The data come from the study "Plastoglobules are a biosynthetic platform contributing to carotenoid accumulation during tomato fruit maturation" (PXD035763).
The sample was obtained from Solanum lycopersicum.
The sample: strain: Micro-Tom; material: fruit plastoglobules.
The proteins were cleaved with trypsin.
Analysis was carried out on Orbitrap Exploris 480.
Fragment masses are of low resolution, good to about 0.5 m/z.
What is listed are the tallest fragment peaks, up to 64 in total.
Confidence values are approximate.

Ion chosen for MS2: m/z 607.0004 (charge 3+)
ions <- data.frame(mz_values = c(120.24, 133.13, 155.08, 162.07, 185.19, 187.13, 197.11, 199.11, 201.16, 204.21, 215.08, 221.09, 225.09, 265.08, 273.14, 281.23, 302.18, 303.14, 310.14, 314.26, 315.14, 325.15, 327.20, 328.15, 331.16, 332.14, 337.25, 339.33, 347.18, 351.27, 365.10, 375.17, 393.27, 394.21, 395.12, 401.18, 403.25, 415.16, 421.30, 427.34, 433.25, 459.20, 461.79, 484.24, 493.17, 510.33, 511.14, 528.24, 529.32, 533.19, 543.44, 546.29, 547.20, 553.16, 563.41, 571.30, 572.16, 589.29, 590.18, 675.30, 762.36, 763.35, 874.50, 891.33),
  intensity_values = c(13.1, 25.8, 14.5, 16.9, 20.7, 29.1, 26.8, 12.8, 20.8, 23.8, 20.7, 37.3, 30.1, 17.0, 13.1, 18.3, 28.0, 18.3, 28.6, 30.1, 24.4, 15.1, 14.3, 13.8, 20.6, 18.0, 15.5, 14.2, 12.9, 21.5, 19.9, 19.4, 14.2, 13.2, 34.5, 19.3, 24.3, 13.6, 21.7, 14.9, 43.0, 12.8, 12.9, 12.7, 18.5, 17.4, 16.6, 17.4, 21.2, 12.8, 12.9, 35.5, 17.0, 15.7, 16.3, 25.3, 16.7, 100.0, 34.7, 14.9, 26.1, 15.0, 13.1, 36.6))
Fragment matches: 204.21 [y2 +GK]; 332.14 [y3 +Q]; 433.25 [y4 +T]; 546.29 [y5 +L]; 675.30 [y6 +E]; 762.36 [y7 +S]; 891.33 [y8 +E]; 215.08 [b2 +IT]; 427.34 [b4 +LV]; 197.11 [b2-18]; 310.14 [b3-18]; 510.33 [b5-18]; 187.13 [a2]; 415.16 [b8^2 or y4-18]; 528.24 [b5 or y5-18]; 529.32 [b10^2 or y5-17]; 547.20 [y5 M+1]; 763.35 [y7 M+1]
Match: ITLVTPGFVESELTQGK - 0.75; ITLVTPGFVESEITQGK - 0.25
Observed mass: 1817.979 Da